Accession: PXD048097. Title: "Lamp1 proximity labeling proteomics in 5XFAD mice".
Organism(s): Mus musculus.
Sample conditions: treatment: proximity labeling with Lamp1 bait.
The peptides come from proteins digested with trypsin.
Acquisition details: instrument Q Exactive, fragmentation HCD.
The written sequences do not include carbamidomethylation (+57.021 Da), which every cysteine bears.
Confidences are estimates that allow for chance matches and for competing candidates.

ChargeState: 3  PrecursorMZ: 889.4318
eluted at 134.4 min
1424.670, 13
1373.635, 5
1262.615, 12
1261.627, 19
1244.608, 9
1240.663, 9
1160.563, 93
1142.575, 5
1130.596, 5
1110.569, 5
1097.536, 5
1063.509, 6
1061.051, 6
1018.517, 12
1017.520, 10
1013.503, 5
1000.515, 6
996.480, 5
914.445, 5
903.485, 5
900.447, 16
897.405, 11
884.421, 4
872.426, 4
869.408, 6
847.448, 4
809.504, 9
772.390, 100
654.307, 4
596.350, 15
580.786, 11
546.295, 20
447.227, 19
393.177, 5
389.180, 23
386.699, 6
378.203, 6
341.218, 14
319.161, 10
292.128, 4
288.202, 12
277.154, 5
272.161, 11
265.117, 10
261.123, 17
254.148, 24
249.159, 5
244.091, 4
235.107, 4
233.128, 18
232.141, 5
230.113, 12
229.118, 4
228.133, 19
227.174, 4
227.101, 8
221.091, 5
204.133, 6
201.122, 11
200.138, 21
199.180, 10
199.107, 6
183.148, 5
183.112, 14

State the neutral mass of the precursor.
Mass (neutral) 2665.274 Da, computed as (m/z − 1.00728) × 3.

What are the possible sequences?
NLLENSGWVTQYTPYQPEVSQGR (confident, 99%)

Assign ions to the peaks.
VT-H2O internal at 183.112, TP internal at 199.107, LL-CO internal at 199.180, a2 at 200.138, VT internal at 201.122, PE internal at 227.101, LL internal at 227.174, b2 at 228.133, EV internal at 229.118, TQ internal at 230.113, y2 at 232.141, PY-CO internal at 233.128, EN internal at 244.091, PY internal at 261.123, YT internal at 265.117, QY internal at 292.128, b3 at 341.218, y7++ at 386.699, PYQ internal at 389.180, TQY internal at 393.177, y4 at 447.227, y5 at 546.295, y10++ at 580.786, b6-NH3 at 654.307, y7 at 772.390, b8-NH3 at 897.405, y8 at 900.447, b8 at 914.445, b9-NH3 at 996.480, b9 at 1013.503, y9 at 1063.509, b10-NH3 at 1097.536, y10 at 1160.563, y11 at 1261.627, y12 at 1424.670

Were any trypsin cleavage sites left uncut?
Count: 0.

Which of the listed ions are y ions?
y2, y4, y5, y7, y8, y9, y10, y11 and y12.

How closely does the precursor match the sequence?
With a calculated m/z of 889.4330, the error comes to -1.4 ppm.

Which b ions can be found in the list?
b2, b3, b8 and b9.